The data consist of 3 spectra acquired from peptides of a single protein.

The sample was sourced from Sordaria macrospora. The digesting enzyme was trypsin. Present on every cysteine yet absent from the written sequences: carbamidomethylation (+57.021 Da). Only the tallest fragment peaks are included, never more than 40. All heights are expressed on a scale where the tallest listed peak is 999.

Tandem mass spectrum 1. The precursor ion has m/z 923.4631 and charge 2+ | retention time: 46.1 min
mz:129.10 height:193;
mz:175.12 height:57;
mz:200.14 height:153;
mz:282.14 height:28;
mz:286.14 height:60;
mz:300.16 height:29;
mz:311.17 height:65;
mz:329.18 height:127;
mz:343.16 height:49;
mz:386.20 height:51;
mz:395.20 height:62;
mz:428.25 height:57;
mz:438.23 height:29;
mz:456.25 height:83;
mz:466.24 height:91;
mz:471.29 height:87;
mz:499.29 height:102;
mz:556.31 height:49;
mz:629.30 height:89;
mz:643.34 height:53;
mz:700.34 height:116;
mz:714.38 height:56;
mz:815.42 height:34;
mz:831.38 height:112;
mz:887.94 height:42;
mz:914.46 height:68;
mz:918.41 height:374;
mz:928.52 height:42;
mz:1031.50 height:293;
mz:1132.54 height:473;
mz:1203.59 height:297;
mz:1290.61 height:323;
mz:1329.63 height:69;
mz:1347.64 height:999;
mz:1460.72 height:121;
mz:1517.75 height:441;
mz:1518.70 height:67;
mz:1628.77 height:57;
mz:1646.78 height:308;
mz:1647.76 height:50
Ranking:
- AKEGLGSATLSMAYAGYR (high)
Assigned peaks:
| m/z | ion |
|---|---|
| 175.12 | y1 |
| 395.20 | y3 |
| 466.24 | y4 |
| 629.30 | y5 |
| 700.34 | y6 |
| 831.38 | y7 |
| 918.41 | y8 |
| 1031.50 | y9 |
| 1132.54 | y10 |
| 1203.59 | y11 |
| 1290.61 | y12 |
| 1347.64 | y13 |
| 1460.72 | y14 |
| 1517.75 | y15 |
| 1646.78 | y16 |
| 887.94 | y17^2 |
| 200.14 | b2 |
| 329.18 | b3 |
| 386.20 | b4 |
| 499.29 | b5 |
| 556.31 | b6 |
| 643.34 | b7 |
| 714.38 | b8 |
| 815.42 | b9 |
| 928.52 | b10 |
| 1329.63 | y13-H2O |
| 1628.77 | y16-H2O |
| 311.17 | b3-H2O |
| 456.25 | b10-NH3^2 |
| 471.29 | a5 |
| 914.46 | precursor-H2O^2 |
| 282.14 | EGL-H2O internal |
| 300.16 | EGL internal |
| 428.25 | KEGL internal |

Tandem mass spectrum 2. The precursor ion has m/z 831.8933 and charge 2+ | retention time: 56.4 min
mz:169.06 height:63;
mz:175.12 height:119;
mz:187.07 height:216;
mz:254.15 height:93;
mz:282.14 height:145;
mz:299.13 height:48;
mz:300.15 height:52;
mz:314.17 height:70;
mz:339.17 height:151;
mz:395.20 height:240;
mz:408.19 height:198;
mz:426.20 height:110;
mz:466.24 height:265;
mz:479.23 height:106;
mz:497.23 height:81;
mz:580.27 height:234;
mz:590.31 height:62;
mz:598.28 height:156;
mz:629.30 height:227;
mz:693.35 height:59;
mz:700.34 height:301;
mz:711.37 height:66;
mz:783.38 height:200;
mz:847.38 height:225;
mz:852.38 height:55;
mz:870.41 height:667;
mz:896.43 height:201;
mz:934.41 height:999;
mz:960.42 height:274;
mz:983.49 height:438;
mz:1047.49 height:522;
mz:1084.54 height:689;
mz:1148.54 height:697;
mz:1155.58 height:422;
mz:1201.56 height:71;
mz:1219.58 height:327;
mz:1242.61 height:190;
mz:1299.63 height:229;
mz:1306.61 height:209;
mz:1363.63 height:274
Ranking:
- EGLGSATLSM(ox)AYAGYR (high)
Assigned peaks:
| m/z | ion |
|---|---|
| 175.12 | y1 |
| 395.20 | y3 |
| 466.24 | y4 |
| 629.30 | y5 |
| 700.34 | y6 |
| 847.38 | y7 |
| 934.41 | y8 |
| 1047.49 | y9 |
| 1148.54 | y10 |
| 1219.58 | y11 |
| 1306.61 | y12 |
| 1363.63 | y13 |
| 187.07 | b2 |
| 300.15 | b3 |
| 783.38 | y7-CH4SO |
| 870.41 | y8-CH4SO |
| 983.49 | y9-CH4SO |
| 1084.54 | y10-CH4SO |
| 1155.58 | y11-CH4SO |
| 1201.56 | y11-H2O |
| 1242.61 | y12-CH4SO |
| 1299.63 | y13-CH4SO |
| 169.06 | b2-H2O |
| 282.14 | b3-H2O |
| 339.17 | b4-H2O |
| 426.20 | b5-H2O |
| 497.23 | b6-H2O |
| 598.28 | b7-H2O |
| 711.37 | b8-H2O |

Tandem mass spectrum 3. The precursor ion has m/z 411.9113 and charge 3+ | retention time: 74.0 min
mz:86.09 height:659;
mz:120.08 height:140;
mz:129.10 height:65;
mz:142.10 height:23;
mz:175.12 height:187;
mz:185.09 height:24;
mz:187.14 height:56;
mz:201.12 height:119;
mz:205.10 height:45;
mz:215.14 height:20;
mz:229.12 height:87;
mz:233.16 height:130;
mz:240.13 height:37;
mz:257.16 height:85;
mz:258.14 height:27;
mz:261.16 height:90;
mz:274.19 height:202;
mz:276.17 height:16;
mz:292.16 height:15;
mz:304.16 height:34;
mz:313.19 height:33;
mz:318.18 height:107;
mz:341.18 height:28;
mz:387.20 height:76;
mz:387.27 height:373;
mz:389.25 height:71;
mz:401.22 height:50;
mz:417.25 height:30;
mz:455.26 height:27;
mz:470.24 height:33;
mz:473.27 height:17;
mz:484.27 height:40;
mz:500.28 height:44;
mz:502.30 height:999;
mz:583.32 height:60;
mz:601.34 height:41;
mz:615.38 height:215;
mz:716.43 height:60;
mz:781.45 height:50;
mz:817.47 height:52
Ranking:
- LFGVTTLDIVR (high)
Assigned peaks:
| m/z | ion |
|---|---|
| 175.12 | y1 |
| 274.19 | y2 |
| 387.27 | y3 |
| 502.30 | y4 |
| 615.38 | y5 |
| 716.43 | y6 |
| 261.16 | b2 |
| 318.18 | b3 |
| 417.25 | b4 |
| 257.16 | y2-NH3 |
| 500.28 | b5-H2O |
| 601.34 | b6-H2O |
| 233.16 | a2 |
| 389.25 | a4 |
| 187.14 | TL-CO internal |
| 201.12 | VT internal |
| 205.10 | FG internal |
| 215.14 | TL internal |
| 229.12 | LD internal |
| 240.13 | GVT-H2O internal |
| 258.14 | GVT internal |
| 304.16 | FGV internal |
| 120.08 | Imm-F |

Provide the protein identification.
Malate dehydrogenase (SMACR_07106, A0A8S8ZPP0).

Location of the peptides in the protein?
LFGVTTLDIVR (144-154), AKEGLGSATLSMAYAGYR (219-236), EGLGSATLSMAYAGYR (221-236).

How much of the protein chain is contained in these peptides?
29 out of 331 residues (9%).